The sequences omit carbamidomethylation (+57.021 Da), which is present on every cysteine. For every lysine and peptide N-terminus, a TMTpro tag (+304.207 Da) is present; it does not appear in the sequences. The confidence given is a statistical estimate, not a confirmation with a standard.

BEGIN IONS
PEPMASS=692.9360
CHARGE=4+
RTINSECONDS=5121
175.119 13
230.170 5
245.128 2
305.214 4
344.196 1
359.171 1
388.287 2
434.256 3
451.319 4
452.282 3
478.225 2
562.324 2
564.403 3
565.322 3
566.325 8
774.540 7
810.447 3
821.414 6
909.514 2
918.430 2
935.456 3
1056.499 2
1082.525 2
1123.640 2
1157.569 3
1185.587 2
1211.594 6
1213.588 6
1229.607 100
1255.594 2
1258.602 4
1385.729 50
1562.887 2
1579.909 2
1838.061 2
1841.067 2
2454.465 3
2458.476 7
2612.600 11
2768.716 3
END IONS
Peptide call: EPRPPLEPQTIKPILK
Match confidence: 90%
Monoisotopic mass: 2767.7146 Da | Explained intensity: 10% | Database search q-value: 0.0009 | From protein: Stalled ribosome sensor GCN1 (Gcn1, E9PVA8) | Observed mass: 2767.715 Da
Labelled peaks: 451.319: y1; 564.403: y2; 774.540: y4; 434.256: b1; 1123.640: b7; 562.324: b7 2+; 1562.887: b11; 2768.716: prec; 305.214: cleaved tag
Another precursor seems to contribute: FNPFVTSDR/2 at m/z 693.87, with 175.119: y1; 478.225: y4; 566.325: b2; 810.447: b4; 821.414: y7; 909.514: b5; 935.456: y8

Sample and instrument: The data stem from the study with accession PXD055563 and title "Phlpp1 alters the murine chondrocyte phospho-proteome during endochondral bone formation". Species sampled: Mus musculus. Experimental condition: material: chondrocytes; extract: total protein (unenriched); fraction: 02. Digest: trypsin. Analysis was carried out on Orbitrap Fusion Lumos.